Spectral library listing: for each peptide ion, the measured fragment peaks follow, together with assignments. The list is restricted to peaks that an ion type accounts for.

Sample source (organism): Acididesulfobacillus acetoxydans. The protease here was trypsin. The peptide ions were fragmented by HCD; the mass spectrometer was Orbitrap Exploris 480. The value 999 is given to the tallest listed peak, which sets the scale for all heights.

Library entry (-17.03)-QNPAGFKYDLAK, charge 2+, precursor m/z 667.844
<pre>
* 120.081=53 "F immonium"
* 129.103=473 "y1-H2O"
* 130.087=304 "y1-NH3"
* 136.077=50 "Y immonium"
* 141.103=86 "int PA-CO"
* 147.114=602 "y1"
* 169.098=76 "int PA"
* 200.140=65 "y2-H2O"
* 201.123=59 "y2-NH3"
* 218.151=351 "y2"
* 226.085=49 "b2"
* 226.119=80 "int PAG"
* 295.142=150 "a3"
* 323.137=433 "b3"
* 331.236=277 "y3"
* 366.178=66 "a4"
* 373.188=38 "int PAGF"
* 392.184=50 "int YDL"
* 394.174=367 "b4"
* 407.196=55 "int KYD"
* 446.264=110 "y4"
* 451.197=355 "b5"
* 471.263=93 "y8(2+)"
* 501.282=41 "int PAGFK"
* 506.779=66 "y9(2+)"
* 520.283=76 "int KYDL"
* 555.306=999 "y10(2+)"
* 591.319=132 "y5-H2O"
* 598.264=115 "b6"
* 609.328=270 "y5"
* 658.836=75 "p-H2O(2+)"
* 659.332=114 "p-NH3(2+)"
* 737.423=311 "y6"
* 884.493=197 "y7"
* 889.420=68 "b8"
* 924.488=40 "y8-NH3"
* 941.514=691 "y8"
* 1004.453=519 "b9"
* 1012.551=243 "y9"
* 1089.543=65 "a10"
* 1109.596=65 "y10"
* 1117.547=115 "b10"
* 1188.580=62 "b11"
</pre>
Estimated probability: 99%

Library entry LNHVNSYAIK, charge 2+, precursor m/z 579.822
<pre>
* 110.072=384 "H immonium"
* 129.103=465 "y1-H2O"
* 130.087=255 "y1-NH3"
* 136.076=253 "Y immonium"
* 147.114=590 "y1"
* 200.140=53 "a2"
* 209.140=81 "int HV-CO"
* 211.109=75 "b2-NH3"
* 228.135=68 "b2"
* 237.136=101 "int HV"
* 252.110=117 "int NH"
* 260.198=215 "y2"
* 331.235=85 "y3"
* 347.184=85 "b3-H2O"
* 348.168=97 "b3-NH3"
* 351.179=51 "int NHV"
* 365.196=409 "b3"
* 436.185=79 "int NSYA"
* 464.265=118 "b4"
* 466.256=999 "y8(2+)"
* 514.765=109 "y9-NH3(2+)"
* 523.276=384 "y9(2+)"
* 570.811=127 "p-H2O(2+)"
* 571.306=547 "p-NH3(2+)"
* 665.339=71 "b6"
* 695.377=463 "y6"
* 794.447=505 "y7"
* 810.394=55 "b7-H2O"
* 811.385=59 "b7-NH3"
* 828.408=90 "b7"
* 871.448=51 "a8"
* 882.416=226 "b8-NH3"
* 899.441=373 "b8"
* 931.503=310 "y8"
* 1012.517=88 "b9"
</pre>
Estimated probability: 99%

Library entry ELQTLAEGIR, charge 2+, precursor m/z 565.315
<pre>
* 101.071=341 "Q immonium"
* 102.055=75 "a1"
* 112.088=95 "R-NH3 immonium"
* 157.110=104 "y1-H2O"
* 158.093=101 "y1-NH3"
* 175.120=390 "y1"
* 215.139=583 "a2"
* 225.125=157 "b2-H2O"
* 242.151=78 "int LQ"
* 243.135=147 "b2"
* 345.226=244 "y3"
* 353.182=208 "b3-H2O"
* 371.197=65 "b3"
* 435.247=282 "y8-H2O(2+)"
* 454.231=184 "b4-H2O"
* 474.267=306 "y4"
* 545.306=934 "y5"
* 658.392=484 "y6"
* 759.440=999 "y7"
* 869.494=100 "y8-H2O"
* 887.499=591 "y8"
</pre>
Estimated probability: 99%